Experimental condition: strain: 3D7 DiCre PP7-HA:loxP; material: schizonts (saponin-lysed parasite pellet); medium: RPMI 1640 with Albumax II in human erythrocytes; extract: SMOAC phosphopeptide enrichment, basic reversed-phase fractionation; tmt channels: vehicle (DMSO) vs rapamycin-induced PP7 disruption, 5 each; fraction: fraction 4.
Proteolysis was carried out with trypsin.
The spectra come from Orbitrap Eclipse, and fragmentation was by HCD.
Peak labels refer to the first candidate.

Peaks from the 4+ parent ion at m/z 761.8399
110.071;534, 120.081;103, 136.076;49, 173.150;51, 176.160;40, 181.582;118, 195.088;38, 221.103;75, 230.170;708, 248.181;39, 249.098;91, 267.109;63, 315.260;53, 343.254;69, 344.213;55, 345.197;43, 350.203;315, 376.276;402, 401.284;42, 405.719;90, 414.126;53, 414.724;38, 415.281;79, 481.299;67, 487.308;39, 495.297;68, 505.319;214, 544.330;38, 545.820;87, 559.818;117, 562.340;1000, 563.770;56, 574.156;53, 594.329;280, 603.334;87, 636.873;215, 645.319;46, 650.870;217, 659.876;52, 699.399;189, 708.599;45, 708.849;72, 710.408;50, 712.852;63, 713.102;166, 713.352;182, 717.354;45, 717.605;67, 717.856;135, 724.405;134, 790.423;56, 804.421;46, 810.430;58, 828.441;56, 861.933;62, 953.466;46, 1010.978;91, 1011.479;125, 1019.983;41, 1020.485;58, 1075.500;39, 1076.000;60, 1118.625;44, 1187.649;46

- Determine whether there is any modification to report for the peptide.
  Yes, modified as follows: a TMT 6/10/11-plex tag on the N-terminus, a TMT 6/10/11-plex tag on K2, carbamidomethylation on C4, phosphorylation on S6, carbamidomethylation on C9, phosphorylation on S11 and a TMT 6/10/11-plex tag on K18.

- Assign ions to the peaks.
    376.276 y1
  505.319 y2
  562.340 y3
  699.399 y4
  350.203 y4++
  828.441 y5
  414.724 y5++
  343.254 b1
  415.281 b3++
  495.297 b4++
  1118.625 b5
  559.818 b5++
  487.308 y2-H2O
  544.330 y3-H2O
  810.430 y5-H2O
  405.719 y5-H2O++
  563.770 y8-H3PO4++
  1187.649 b6-H3PO4
  594.329 b6-H3PO4++
  650.870 b7-H3PO4++
  724.405 b8-H3PO4++
  804.421 b9-H3PO4++
  861.933 b10-H3PO4++
  315.260 a1
  195.088 HG internal
  249.098 EH-H2O internal
  267.109 EH internal
  110.071 Imm-H
  120.081 Imm-F
  230.170 cleaved tag

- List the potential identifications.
  [TMT6plex]-LK[TMT6plex]EC[Carbamidomethyl]ES[Phospho]IFC[Carbamidomethyl]DS[Phospho]NDEHGEK[TMT6plex]
Estimated confidence: 0.99

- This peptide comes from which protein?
  Uncharacterized protein (PF3D7_1227600, Q8I5E2), residues 972 to 989.

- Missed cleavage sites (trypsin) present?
  n = 1; after K2.

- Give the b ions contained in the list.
  b1, b3, b4 and b5.